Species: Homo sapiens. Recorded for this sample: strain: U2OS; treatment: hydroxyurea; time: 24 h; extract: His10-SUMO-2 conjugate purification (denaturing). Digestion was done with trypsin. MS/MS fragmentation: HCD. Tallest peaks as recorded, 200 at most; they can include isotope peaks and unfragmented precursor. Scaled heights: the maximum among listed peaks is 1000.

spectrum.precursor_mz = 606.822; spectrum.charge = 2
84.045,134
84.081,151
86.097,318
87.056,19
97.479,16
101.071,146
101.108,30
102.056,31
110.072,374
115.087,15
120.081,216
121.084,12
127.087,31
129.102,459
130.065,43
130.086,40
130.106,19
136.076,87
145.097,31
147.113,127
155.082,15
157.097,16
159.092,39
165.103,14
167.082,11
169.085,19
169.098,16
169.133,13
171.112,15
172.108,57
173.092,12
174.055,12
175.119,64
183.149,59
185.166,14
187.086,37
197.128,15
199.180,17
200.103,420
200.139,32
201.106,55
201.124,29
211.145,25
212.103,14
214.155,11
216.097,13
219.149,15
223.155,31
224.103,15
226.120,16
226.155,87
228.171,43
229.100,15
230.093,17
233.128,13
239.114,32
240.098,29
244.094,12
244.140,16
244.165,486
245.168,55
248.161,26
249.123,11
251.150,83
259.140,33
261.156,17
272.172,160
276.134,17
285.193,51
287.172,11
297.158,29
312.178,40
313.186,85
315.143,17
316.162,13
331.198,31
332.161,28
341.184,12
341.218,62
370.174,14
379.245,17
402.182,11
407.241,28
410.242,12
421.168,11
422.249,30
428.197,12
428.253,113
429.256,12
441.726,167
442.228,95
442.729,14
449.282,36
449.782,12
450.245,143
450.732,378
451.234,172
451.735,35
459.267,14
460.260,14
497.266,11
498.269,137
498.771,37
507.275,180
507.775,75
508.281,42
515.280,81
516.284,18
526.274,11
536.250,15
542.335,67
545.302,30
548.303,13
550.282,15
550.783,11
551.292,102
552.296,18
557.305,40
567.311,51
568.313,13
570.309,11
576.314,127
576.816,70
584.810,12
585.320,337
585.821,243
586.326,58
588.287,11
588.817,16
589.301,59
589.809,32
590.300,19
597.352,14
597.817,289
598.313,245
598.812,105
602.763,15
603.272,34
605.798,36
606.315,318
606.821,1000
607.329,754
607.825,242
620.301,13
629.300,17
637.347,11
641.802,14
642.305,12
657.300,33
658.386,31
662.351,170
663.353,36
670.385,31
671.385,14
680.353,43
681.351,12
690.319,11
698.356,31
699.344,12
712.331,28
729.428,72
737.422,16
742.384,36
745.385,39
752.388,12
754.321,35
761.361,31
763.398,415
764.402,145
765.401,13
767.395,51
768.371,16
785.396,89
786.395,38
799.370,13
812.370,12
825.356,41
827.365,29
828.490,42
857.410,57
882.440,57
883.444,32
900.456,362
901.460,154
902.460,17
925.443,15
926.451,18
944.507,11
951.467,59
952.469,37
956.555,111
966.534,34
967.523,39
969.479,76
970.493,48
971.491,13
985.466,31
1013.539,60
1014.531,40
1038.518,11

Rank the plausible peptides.
  [Carbamyl]-GVLHTFSPSPK (0.99)

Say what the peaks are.
- imm(K-NH3), 84.081
- imm(L/I), 86.097
- imm(K), 101.108
- imm(H), 110.072
- imm(F), 120.081
- imm(F) iso1, 121.084
- y1-H2O, 129.102
- y1-NH3, 130.086
- y1-H2O iso1, 130.106
- y1, 147.113
- a2, 172.108
- b2, 200.103
- b2 iso1, 201.106
- LH-CO internal, 223.155
- y2-H2O, 226.155
- HT internal, 239.114
- y2, 244.165
- y2 iso1, 245.168
- TF internal, 249.123
- LH internal, 251.150
- a3, 285.193
- b3, 313.186
- y3, 331.198
- FSP internal, 332.161
- y4-H2O, 410.242
- a4, 422.249
- y4, 428.253
- y4 iso1, 429.256
- b8++, 441.726
- b8++ iso1, 442.228
- b8++ iso2, 442.729
- b4, 450.245
- y8++, 450.732
- y8++ iso1, 451.234
- y8++ iso2, 451.735
- y9-H2O++, 498.269
- y9-H2O++ iso1, 498.771
- y9++, 507.275
- y9++ iso1, 507.775
- y9++ iso2, 508.281
- y5, 515.280
- y5 iso1, 516.284
- b5, 551.292
- b5 iso1, 552.296
- p-H2O++, 597.817
- p-H2O++ iso1, 598.313
- p-H2O++ iso2, 598.812
- p++, 606.821
- p++ iso1, 607.329
- p++ iso2, 607.825
- y6, 662.351
- y6 iso1, 663.353
- b6-H2O, 680.353
- b6-H2O iso1, 681.351
- b6, 698.356
- y7-H2O, 745.385
- y7, 763.398
- y7 iso1, 764.402
- y7 iso2, 765.401
- b7, 785.396
- b7 iso1, 786.395
- b8, 882.440
- b8 iso1, 883.444
- y8, 900.456
- y8 iso1, 901.460
- y8 iso2, 902.460
- b9-H2O, 951.467
- b9-H2O iso1, 952.469
- b9, 969.479
- y9, 1013.539

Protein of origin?
Transcriptional repressor p66-alpha (GATAD2A, Q86YP4), residues 540 to 550.

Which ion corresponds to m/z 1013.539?
m/z 1013.539 represents y9, namely the last 9 residues (LHTFSPSPK), charge 1+.

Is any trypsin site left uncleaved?
Zero.